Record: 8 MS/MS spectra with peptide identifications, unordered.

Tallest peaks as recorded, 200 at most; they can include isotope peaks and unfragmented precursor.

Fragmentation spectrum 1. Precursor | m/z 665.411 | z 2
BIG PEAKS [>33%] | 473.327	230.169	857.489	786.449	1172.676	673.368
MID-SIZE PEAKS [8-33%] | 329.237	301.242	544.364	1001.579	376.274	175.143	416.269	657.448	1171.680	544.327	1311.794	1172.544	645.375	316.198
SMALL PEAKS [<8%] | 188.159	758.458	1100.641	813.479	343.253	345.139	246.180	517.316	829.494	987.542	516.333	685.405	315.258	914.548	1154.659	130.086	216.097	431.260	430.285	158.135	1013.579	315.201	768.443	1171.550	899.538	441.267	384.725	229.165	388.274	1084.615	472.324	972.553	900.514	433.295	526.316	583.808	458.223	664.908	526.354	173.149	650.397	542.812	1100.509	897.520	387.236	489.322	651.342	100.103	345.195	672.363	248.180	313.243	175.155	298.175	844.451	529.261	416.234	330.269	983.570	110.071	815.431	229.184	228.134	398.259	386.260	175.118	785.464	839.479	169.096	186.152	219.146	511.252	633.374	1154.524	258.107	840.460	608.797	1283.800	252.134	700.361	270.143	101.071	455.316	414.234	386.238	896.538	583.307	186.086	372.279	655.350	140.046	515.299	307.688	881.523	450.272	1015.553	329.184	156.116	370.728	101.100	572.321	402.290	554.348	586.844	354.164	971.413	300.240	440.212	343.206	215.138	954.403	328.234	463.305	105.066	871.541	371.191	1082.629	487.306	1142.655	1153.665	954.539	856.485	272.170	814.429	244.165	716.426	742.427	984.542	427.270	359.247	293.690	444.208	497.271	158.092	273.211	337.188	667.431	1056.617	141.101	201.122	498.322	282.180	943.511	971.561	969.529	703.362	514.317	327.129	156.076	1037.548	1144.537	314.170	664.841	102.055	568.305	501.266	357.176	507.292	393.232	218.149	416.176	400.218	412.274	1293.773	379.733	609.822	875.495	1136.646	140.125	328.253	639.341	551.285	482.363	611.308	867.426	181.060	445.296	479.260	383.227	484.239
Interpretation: (+229.16)-VSQELAPK(+229.16) (confidence 0.99)
Explained peaks: 101.071 imm(Q) | 102.055 imm(E) | 141.101 internal AP-CO | 169.096 internal AP | 216.097 internal SQ | 230.169 intact tag | 258.107 internal QE | 282.180 internal LAP | 301.242 a1 | 314.170 internal ELA | 327.129 internal SQE-H2O | 329.237 b1 | 345.139 internal SQE | 359.247 y1-NH3 | 371.191 internal QEL | 376.274 y1 | 388.274 a2 | 398.259 b2-H2O | 416.269 b2 | 455.316 y2-H2O | 458.223 internal SQEL | 473.327 y2 | 516.333 a3 | 526.316 b3-H2O | 526.354 y3-H2O | 544.327 b3 | 544.364 y3 | 645.375 a4 | 657.448 y4 | 673.368 b4 | 758.458 a5 | 768.443 b5-H2O | 786.449 b5 | 829.494 a6 | 839.479 b6-H2O | 840.460 b6-NH3 | 857.489 b6 | 896.538 y6-H2O | 897.520 y6-NH3 | 914.548 y6 | 954.539 b7 | 983.570 y7-H2O | 1001.579 y7

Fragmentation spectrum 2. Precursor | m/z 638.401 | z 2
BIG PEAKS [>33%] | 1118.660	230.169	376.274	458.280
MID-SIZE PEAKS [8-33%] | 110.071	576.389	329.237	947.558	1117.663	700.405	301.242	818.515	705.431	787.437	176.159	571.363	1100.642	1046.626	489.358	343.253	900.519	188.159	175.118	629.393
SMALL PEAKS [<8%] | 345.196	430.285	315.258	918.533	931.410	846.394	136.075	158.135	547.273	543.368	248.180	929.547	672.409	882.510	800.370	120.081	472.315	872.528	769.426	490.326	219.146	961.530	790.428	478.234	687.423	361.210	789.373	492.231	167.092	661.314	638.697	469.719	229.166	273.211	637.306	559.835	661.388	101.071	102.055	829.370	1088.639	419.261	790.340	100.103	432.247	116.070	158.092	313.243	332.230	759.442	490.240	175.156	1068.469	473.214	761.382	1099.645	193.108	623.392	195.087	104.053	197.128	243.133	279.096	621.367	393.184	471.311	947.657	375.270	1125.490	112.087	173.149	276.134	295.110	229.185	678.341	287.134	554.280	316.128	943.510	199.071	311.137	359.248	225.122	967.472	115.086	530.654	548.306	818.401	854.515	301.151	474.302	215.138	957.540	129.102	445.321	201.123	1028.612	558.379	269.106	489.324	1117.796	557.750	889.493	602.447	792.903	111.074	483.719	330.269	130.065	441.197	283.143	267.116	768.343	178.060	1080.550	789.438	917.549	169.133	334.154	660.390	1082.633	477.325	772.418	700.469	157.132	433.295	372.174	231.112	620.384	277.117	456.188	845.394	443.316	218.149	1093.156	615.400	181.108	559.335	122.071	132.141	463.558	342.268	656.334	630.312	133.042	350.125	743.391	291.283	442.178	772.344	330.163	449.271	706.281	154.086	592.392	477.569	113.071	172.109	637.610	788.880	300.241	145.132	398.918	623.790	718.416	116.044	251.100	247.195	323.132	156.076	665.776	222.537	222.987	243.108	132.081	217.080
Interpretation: (+229.16)-VELESLK(+229.16) (confidence 0.99)
Explained peaks: 102.055 imm(E) | 199.071 internal ES-H2O | 201.123 internal SL | 215.138 internal EL-CO | 217.080 internal ES | 225.122 internal EL-H2O | 230.169 intact tag | 243.133 internal EL | 301.242 a1 | 329.237 b1 | 330.163 internal LES | 359.248 y1-NH3 | 372.174 internal ELE | 376.274 y1 | 430.285 a2 | 458.280 b2 | 489.358 y2 | 543.368 a3 | 558.379 y3-H2O | 571.363 b3 | 576.389 y3 | 629.393 precursor-H2O^2 | 672.409 a4 | 687.423 y4-H2O | 700.405 b4 | 705.431 y4 | 759.442 a5 | 769.426 b5-H2O | 787.437 b5 | 818.515 y5 | 872.528 a6 | 882.510 b6-H2O | 900.519 b6 | 929.547 y6-H2O | 947.558 y6

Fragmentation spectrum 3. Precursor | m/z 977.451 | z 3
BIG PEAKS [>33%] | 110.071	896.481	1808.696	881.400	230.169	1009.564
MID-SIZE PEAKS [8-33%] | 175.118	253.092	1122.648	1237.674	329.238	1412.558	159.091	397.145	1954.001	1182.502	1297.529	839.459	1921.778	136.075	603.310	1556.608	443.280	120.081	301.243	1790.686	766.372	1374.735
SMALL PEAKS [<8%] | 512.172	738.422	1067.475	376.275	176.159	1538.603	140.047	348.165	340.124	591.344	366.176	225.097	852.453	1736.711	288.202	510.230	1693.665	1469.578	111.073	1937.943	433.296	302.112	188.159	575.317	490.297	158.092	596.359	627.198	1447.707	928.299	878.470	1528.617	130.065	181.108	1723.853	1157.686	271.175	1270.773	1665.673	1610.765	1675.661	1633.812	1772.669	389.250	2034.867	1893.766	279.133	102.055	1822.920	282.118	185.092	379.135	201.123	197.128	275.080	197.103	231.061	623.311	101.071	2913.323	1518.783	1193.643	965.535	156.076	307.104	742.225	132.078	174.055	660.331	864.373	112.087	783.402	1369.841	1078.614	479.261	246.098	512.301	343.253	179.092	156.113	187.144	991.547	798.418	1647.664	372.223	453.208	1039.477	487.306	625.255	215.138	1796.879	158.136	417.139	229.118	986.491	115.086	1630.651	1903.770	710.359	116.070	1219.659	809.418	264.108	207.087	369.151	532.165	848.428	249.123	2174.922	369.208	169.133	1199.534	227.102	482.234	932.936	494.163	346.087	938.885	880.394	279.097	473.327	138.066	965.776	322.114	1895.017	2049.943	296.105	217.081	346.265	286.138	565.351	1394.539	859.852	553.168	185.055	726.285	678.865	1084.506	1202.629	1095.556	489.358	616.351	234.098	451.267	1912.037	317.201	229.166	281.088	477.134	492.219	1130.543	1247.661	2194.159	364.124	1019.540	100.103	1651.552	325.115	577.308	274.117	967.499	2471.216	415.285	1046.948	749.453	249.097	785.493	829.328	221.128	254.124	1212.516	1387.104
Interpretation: (+229.16)-VNC(+57.02)YDWDDDGSHDLIGTFTTTLR (confidence 0.99)
Explained peaks: 110.071 imm(H) | 111.073 imm(H) M+1 | 112.087 imm(R-NH3) | 120.081 imm(F) | 136.075 imm(Y) | 158.092 y1-NH3 | 159.091 imm(W) | 175.118 y1 | 187.144 internal TL-CO | 197.103 internal SH-CO | 197.128 internal TL-H2O | 201.123 internal DL-CO | 207.087 internal SH-H2O | 215.138 internal TL | 221.128 internal TF-CO | 225.097 internal SH | 229.118 internal DL | 230.169 intact tag | 231.061 internal DD | 249.123 internal TF | 253.092 internal HD | 264.108 internal GSH-H2O | 271.175 y2-NH3 | 274.117 internal DW-CO | 275.080 internal NC(+57.02) | 279.097 internal YD | 282.118 internal GSH | 288.202 y2 | 301.243 a1 | 302.112 internal DW | 322.114 internal SHD-H2O | 329.238 b1 | 340.124 internal SHD | 346.087 internal DDD | 366.176 internal HDL | 372.223 y3-NH3 | 389.250 y3 | 397.145 internal DGSH | 415.285 a2 | 417.139 internal DWD | 443.280 b2 | 453.208 internal SHDL | 479.261 internal HDLI | 490.297 y4 | 532.165 internal DWDD | 553.168 internal NC(+57.02)YD | 575.317 a3 | 591.344 y5 | 603.310 b3 | 678.865 y12-H2O^2 | 766.372 b4 | 839.459 y7 | 864.373 b5-NH3 | 878.470 y8-H2O | 881.400 b5 | 896.481 y8 | 991.547 y9-H2O | 1009.564 y9 | 1039.477 a6 | 1067.475 b6 | 1122.648 y10 | 1182.502 b7 | 1212.516 b19-NH3^2 | 1219.659 y11-H2O | 1237.674 y11 | 1297.529 b8 | 1374.735 y12 | 1394.539 b9-H2O | 1412.558 b9 | 1469.578 b10 | 1518.783 y14 | 1528.617 a11 | 1538.603 b11-H2O | 1556.608 b11 | 1633.812 y15 | 1665.673 a12 | 1675.661 b12-H2O | 1693.665 b12 | 1790.686 b13-H2O | 1808.696 b13 | 1903.770 b14-H2O | 1921.778 b14 | 2034.867 b15 | 2049.943 y18 | 2174.922 b17-H2O

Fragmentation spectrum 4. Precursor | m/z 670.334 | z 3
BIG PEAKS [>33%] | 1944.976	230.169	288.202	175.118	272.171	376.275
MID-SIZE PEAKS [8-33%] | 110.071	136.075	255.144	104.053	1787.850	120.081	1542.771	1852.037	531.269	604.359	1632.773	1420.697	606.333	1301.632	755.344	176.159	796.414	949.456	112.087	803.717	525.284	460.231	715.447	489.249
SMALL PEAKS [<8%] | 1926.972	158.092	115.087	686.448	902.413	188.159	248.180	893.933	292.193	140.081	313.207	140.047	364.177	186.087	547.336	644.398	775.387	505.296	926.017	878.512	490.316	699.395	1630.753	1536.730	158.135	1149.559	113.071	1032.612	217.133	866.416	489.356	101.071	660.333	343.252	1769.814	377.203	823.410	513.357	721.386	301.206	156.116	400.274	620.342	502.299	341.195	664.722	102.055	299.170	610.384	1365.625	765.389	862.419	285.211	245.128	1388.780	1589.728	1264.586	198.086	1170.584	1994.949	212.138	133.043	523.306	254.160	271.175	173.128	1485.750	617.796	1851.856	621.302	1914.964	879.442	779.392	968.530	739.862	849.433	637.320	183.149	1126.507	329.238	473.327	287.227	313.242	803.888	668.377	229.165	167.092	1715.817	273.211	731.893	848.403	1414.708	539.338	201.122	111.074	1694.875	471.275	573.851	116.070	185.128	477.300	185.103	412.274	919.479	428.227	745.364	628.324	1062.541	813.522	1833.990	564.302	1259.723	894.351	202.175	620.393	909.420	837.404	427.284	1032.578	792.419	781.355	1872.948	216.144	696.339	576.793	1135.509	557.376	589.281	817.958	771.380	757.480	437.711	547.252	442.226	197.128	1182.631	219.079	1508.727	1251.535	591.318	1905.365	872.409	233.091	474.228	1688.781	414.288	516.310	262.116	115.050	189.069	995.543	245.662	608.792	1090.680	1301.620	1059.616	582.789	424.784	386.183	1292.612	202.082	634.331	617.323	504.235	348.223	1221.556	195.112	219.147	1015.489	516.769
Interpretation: (+229.16)-M(+15.99)PDRDSLSSMIAGMPR (confidence 0.99)
Explained peaks: 104.053 imm(M) | 112.087 imm(R-NH3) | 158.092 y1-NH3 | 175.118 y1 | 230.169 intact tag | 254.160 y2-H2O | 255.144 y2-NH3 | 272.171 y2 | 377.203 b1 | 386.183 y3-NH3 | 460.231 y4 | 474.228 b6^2 | 525.284 b3-CH4SO | 531.269 y5 | 589.281 b3 | 608.792 b9-H2O^2 | 617.796 b9^2 | 739.862 b11^2 | 775.387 y7 | 796.414 b5-CH4SO | 803.888 b13^2 | 862.419 y8 | 909.420 b15-NH3^2 | 949.456 y9 | 1062.541 y10 | 1149.559 y11 | 1170.584 b9-CH4SO | 1264.586 y12 | 1301.632 b10-CH4SO | 1365.625 b10 | 1414.708 b11-CH4SO | 1420.697 y13 | 1485.750 b12-CH4SO | 1542.771 b13-CH4SO | 1589.728 b13-NH3 | 1632.773 y15

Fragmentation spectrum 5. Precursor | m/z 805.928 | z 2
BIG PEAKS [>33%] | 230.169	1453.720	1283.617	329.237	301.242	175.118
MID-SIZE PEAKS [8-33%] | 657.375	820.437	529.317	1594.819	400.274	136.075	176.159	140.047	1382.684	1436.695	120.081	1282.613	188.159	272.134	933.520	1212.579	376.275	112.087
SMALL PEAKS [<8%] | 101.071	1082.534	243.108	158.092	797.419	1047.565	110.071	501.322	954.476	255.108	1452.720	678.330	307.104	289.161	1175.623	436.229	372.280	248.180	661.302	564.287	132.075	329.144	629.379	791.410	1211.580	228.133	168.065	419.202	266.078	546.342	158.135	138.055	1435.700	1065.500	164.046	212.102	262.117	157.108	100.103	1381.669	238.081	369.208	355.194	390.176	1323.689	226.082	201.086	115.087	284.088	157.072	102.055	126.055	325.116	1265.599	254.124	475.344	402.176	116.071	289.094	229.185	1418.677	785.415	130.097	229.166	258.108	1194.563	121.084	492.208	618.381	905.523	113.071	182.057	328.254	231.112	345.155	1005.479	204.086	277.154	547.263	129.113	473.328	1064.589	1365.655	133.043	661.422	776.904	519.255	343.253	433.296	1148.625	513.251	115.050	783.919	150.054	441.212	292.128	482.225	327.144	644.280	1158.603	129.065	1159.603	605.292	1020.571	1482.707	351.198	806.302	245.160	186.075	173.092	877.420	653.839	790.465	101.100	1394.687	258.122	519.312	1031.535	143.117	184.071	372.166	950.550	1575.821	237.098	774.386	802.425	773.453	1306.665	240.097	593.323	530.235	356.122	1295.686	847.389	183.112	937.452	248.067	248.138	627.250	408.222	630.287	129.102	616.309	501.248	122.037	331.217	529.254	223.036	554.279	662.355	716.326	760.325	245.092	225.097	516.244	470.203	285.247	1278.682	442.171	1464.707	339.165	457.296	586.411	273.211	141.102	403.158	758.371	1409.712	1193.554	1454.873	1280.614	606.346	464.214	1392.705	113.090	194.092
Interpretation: (+229.16)-VAEQYLNQFNR (confidence 0.99)
Explained peaks: 101.071 imm(Q) | 102.055 imm(E) | 112.087 imm(R-NH3) | 113.090 imm(R-NH3) M+1 | 120.081 imm(F) | 121.084 imm(F) M+1 | 129.113 imm(R) | 136.075 imm(Y) | 157.108 y1-H2O | 158.092 y1-NH3 | 173.092 internal AE-CO | 175.118 y1 | 201.086 internal AE | 228.133 internal LN | 230.169 intact tag | 240.097 internal EQ-H2O | 243.108 internal NQ | 258.108 internal EQ | 262.117 internal FN | 272.134 y2-NH3 | 277.154 internal YL | 289.161 y2 | 292.128 internal QY | 301.242 a1 | 329.144 internal AEQ | 329.237 b1 | 372.280 a2 | 390.176 internal NQF | 400.274 b2 | 419.202 y3-NH3 | 436.229 y3 | 492.208 internal AEQY | 501.322 a3 | 519.255 internal QYLN | 529.317 b3 | 547.263 y4-NH3 | 564.287 y4 | 629.379 a4 | 657.375 b4 | 661.302 y5-NH3 | 678.330 y5 | 774.386 y6-NH3 | 791.410 y6 | 797.419 precursor-NH3^2 | 802.425 b5-H2O | 820.437 b5 | 905.523 a6 | 933.520 b6 | 937.452 y7-NH3 | 954.476 y7 | 1047.565 b7 | 1065.500 y8-NH3 | 1082.534 y8 | 1158.603 b8-NH3 | 1159.603 b8-NH3 M+1 | 1175.623 b8 | 1211.580 y9 | 1282.613 y10

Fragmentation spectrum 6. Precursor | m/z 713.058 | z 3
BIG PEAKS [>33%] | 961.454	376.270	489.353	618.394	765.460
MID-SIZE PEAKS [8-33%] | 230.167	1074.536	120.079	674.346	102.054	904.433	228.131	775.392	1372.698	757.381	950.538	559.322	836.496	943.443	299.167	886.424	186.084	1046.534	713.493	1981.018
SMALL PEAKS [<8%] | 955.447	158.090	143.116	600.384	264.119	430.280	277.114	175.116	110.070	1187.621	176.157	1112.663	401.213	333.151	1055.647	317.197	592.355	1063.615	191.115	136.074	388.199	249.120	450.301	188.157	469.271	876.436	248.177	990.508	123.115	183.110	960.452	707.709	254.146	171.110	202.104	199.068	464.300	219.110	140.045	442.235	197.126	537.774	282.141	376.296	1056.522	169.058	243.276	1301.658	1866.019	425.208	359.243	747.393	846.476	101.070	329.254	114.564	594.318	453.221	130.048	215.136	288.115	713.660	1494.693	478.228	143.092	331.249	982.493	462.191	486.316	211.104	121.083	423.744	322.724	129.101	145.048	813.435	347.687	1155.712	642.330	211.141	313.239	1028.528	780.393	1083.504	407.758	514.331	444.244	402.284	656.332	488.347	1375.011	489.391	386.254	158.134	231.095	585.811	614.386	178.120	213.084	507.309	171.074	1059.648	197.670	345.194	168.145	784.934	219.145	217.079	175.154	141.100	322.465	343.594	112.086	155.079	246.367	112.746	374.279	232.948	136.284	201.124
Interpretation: (+229.16)-SLEDTEGILNAFEIK(+229.16) (confidence 0.90)
Explained peaks: 102.054 imm(E) | 120.079 imm(F) | 121.083 imm(F) M+1 | 143.116 internal GI-CO | 158.090 internal NA-CO | 171.110 internal GI | 186.084 internal NA | 191.115 internal AF-CO | 199.068 internal DT-H2O | 213.084 internal TE-H2O | 217.079 internal DT | 219.110 internal AF | 228.131 internal LN | 230.167 intact tag | 231.095 internal TE | 249.120 internal FE-CO | 277.114 internal FE | 288.115 internal TEG | 299.167 internal LNA | 317.197 b1 | 333.151 internal NAF | 359.243 y1-NH3 | 376.270 y1 | 402.284 a2 | 430.280 b2 | 462.191 internal NAFE | 489.353 y2 | 559.322 b3 | 600.384 y3-H2O | 618.394 y3 | 656.332 b4-H2O | 674.346 b4 | 747.393 a5 | 757.381 b5-H2O | 765.460 y4 | 775.392 b5 | 836.496 y5 | 876.436 a6 | 886.424 b6-H2O | 904.433 b6 | 943.443 b7-H2O | 950.538 y6 | 961.454 b7 | 1056.522 b8-H2O | 1063.615 y7 | 1074.536 b8 | 1187.621 b9 | 1301.658 b10 | 1372.698 b11

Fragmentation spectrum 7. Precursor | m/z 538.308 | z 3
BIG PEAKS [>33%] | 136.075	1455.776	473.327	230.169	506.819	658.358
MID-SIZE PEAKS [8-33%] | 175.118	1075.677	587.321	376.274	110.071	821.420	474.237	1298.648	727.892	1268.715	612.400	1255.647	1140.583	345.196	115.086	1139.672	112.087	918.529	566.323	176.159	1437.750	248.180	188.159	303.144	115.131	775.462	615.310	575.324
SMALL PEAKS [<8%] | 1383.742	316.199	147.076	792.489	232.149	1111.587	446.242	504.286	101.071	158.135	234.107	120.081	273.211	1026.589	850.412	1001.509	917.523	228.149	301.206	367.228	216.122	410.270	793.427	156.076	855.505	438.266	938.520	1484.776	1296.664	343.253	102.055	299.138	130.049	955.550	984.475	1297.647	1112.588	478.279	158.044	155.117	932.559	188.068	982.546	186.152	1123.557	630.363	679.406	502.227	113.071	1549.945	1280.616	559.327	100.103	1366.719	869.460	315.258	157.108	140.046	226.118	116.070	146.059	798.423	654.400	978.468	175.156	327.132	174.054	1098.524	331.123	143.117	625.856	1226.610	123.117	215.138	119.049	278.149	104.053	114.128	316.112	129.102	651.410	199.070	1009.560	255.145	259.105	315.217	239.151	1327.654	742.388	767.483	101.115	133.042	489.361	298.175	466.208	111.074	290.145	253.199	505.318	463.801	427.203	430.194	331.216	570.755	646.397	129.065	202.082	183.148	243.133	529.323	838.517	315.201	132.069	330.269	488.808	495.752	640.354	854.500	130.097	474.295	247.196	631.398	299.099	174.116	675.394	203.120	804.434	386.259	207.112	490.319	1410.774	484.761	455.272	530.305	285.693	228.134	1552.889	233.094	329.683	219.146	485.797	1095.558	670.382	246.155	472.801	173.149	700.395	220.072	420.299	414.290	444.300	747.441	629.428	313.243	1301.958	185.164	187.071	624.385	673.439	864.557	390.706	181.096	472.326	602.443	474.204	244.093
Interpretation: (+229.16)-DELAYYRPK(+229.16) (confidence 0.99)
Explained peaks: 102.055 imm(E) | 112.087 imm(R-NH3) | 136.075 imm(Y) | 230.169 intact tag | 315.217 y3^2 | 345.196 b1 | 376.274 y1 | 446.242 a2 | 473.327 y2 | 474.237 b2 | 478.279 y5^2 | 559.327 a3 | 587.321 b3 | 612.400 y3-NH3 | 625.856 y8-H2O^2 | 629.428 y3 | 630.363 a4 | 640.354 b4-H2O | 658.358 b4 | 775.462 y4-NH3 | 792.489 y4 | 793.427 a5 | 821.420 b5 | 938.520 y5-NH3 | 955.550 y5 | 984.475 b6 | 1009.560 y6-NH3 | 1026.589 y6 | 1112.588 a7 | 1123.557 b7-NH3 | 1139.672 y7 | 1140.583 b7 | 1268.715 y8

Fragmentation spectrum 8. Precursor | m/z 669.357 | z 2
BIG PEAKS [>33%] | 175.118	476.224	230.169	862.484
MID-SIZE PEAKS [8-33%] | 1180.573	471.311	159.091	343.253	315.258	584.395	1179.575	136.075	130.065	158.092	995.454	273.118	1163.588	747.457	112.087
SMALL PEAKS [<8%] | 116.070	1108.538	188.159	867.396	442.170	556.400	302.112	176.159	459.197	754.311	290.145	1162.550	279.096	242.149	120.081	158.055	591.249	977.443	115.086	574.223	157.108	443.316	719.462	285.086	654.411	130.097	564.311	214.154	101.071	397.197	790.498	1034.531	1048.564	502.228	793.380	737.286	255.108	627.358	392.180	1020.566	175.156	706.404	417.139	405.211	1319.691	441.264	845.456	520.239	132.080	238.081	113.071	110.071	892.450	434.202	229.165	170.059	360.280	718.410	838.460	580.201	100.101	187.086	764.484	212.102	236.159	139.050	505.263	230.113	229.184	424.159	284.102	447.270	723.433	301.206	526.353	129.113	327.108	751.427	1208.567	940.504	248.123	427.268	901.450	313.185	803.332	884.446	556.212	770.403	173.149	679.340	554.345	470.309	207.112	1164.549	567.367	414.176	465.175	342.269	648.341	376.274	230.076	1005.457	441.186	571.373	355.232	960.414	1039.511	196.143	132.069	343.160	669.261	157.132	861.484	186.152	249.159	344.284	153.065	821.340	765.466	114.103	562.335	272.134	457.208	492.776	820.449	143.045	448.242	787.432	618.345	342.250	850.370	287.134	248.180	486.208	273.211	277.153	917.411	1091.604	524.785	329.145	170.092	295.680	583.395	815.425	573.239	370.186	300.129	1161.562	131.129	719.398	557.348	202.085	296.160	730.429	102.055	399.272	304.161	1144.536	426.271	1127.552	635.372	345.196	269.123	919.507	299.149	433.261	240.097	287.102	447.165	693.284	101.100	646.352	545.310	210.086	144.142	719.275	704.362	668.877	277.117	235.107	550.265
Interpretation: (+229.16)-IQLYDWDR (confidence 0.99)
Explained peaks: 101.071 imm(Q) | 112.087 imm(R-NH3) | 129.113 imm(R) | 136.075 imm(Y) | 157.108 y1-H2O | 158.092 y1-NH3 | 159.091 imm(W) | 175.118 y1 | 214.154 internal QL-CO | 230.169 intact tag | 242.149 internal QL | 249.159 internal LY-CO | 272.134 y2-H2O | 273.118 y2-NH3 | 277.153 internal LY | 279.096 internal YD | 290.145 y2 | 302.112 internal DW | 315.258 a1 | 343.253 b1 | 392.180 internal LYD | 405.211 internal QLY | 417.139 internal DWD | 434.202 y6^2 | 443.316 a2 | 459.197 y3-NH3 | 465.175 internal YDW | 471.311 b2 | 476.224 y3 | 520.239 internal QLYD | 556.400 a3 | 567.367 b3-NH3 | 573.239 y4-H2O | 574.223 y4-NH3 | 580.201 internal YDWD | 584.395 b3 | 591.249 y4 | 719.462 a4 | 730.429 b4-NH3 | 737.286 y5-NH3 | 747.457 b4 | 754.311 y5 | 845.456 b5-NH3 | 850.370 y6-NH3 | 862.484 b5 | 867.396 y6 | 977.443 y7-H2O | 995.454 y7 | 1020.566 a6 | 1048.564 b6 | 1163.588 b7

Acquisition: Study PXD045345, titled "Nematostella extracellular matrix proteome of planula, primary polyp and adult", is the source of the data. The sample was sourced from Nematostella vectensis. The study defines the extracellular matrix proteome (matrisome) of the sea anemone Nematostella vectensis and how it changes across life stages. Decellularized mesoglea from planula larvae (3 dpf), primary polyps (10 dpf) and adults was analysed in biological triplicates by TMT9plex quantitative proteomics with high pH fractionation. The proteins were cleaved with trypsin. Acquisition was done on Q Exactive.